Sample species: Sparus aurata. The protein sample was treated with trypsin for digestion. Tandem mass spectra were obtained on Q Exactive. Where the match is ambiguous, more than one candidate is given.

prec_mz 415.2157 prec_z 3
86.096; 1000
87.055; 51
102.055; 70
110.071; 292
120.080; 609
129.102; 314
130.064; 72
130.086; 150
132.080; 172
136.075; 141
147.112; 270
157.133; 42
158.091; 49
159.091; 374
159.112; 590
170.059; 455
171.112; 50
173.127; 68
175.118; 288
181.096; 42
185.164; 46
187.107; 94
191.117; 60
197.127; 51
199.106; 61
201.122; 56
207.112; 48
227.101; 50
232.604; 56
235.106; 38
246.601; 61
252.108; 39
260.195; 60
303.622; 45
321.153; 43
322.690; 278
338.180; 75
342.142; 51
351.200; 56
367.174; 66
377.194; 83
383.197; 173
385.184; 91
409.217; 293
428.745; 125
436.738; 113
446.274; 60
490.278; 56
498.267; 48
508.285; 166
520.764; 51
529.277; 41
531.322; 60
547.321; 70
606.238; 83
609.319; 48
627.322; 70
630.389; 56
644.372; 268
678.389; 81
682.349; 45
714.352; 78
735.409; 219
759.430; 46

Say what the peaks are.
y1+ at 175.118, y2+ at 338.180, y3+ at 409.217, y4+ at 508.285, y6+ at 678.389, y7+ at 735.409, y8++ at 436.738, y10++ at 529.277, y1-NH3+ at 158.091, y2-NH3+ at 321.153, y4-H2O+ at 490.278, y10-NH3++ at 520.764, b4-NH3++ at 246.601, b6-NH3+ at 606.238, b6-NH3++ at 303.622, HGG internal at 252.108, imm L/I at 86.096, imm N at 87.055, imm H at 110.071, imm Y at 136.075, imm W at 159.091

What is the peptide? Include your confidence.
WANHGGLVAYR
Estimated confidence: high, 99%
Also possible: none